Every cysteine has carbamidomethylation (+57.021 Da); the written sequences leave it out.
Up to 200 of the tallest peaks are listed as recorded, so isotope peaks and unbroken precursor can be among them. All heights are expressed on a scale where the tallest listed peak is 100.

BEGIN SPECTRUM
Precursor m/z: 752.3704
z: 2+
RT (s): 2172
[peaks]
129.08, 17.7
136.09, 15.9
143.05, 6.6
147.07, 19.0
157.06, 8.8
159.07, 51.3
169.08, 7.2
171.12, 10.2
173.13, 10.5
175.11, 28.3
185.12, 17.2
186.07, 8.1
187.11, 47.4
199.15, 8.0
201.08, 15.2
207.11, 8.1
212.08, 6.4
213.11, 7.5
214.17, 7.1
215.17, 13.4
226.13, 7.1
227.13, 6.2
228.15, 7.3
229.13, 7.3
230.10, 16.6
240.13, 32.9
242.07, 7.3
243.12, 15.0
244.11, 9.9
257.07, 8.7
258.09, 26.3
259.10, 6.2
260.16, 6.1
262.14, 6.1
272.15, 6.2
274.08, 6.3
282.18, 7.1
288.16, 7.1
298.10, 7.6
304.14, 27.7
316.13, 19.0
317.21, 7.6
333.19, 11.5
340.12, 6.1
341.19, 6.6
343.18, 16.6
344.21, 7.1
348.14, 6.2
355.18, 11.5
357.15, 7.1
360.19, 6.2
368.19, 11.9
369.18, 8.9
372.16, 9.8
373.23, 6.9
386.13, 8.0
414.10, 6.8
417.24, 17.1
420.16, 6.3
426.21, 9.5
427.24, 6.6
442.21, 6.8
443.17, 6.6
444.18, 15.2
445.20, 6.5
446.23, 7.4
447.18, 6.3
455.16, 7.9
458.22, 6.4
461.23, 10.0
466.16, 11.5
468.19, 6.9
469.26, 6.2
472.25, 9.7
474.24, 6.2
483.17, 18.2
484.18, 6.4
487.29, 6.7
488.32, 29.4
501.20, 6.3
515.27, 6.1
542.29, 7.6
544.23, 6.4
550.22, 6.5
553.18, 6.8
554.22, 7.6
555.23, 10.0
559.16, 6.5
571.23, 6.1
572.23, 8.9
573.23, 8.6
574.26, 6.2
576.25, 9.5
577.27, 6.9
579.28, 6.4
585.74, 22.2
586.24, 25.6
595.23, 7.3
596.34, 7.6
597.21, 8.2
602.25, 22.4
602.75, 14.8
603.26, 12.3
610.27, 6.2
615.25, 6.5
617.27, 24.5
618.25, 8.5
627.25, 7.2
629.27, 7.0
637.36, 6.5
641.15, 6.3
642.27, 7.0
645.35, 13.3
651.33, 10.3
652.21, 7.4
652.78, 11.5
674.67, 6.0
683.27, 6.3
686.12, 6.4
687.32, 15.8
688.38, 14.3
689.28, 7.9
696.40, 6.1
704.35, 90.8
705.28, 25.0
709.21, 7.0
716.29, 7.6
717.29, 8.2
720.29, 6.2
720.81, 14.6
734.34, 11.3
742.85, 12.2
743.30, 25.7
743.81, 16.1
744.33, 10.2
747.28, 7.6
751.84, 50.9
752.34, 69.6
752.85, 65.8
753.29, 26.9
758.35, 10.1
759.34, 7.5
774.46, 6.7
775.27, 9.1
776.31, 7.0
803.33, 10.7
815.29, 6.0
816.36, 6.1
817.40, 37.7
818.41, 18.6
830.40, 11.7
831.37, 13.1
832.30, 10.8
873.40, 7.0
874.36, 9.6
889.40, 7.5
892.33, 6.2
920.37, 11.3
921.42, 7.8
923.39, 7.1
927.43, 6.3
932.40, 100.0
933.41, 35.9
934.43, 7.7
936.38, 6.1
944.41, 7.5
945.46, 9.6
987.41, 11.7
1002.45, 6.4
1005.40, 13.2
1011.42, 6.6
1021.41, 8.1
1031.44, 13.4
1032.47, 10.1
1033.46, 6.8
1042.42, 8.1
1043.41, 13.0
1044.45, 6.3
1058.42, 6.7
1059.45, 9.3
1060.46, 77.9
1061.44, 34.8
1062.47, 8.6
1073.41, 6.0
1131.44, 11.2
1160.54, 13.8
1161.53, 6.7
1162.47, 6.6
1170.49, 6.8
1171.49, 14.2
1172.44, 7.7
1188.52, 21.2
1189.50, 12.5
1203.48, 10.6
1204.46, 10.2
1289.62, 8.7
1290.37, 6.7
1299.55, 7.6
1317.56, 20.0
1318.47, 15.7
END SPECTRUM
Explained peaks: y1-H2O at 157.06, a2 at 159.07, b2-H2O at 169.08, y1 at 175.11, b2 at 187.11, a3 at 288.16, b3-H2O at 298.10, y2 at 304.14, b3 at 316.13, y3 at 417.24, b4-H2O at 426.21, b4 at 444.18, y4 at 488.32, a5 at 544.23, b5-H2O at 554.22, b5-NH3 at 555.23, b5 at 572.23, y5 at 617.27, y5 M+1 at 618.25, b6 or y6-NH3 at 687.32, y6 at 704.35, y6 M+1 at 705.28, precursor-H2O^2+ at 743.30, y7 at 817.40, y7 M+1 at 818.41, y8 at 932.40, y8 M+1 at 933.41, y9 at 1060.46, y9 M+1 at 1061.44, y10-NH3 at 1171.49, y10-NH3 M+1 at 1172.44, y10 at 1188.52, y10 M+1 at 1189.50, y11-H2O at 1299.55, y11 at 1317.56, y11 M+1 at 1318.47
Peptide call: SVEQQDLSEAIER 99%
PTMs: none
Chemical formula: C61H102N18O26
Calculated monoisotopic mass: 1502.7213 Da
Precursor error: +3.3 ppm
Matched intensity: 35%
Bonds covered: 11 of 12
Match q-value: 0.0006
Residues the ladder does not order: S1-V2

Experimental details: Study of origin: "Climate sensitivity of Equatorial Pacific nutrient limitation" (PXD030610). Conditions of this sample: organism: marine plankton community; material: filtered near-surface seawater particles. Proteolysis: trypsin. Analysis was carried out on Orbitrap Fusion. Fragments were measured at unit resolution, so match them within 0.5 m/z.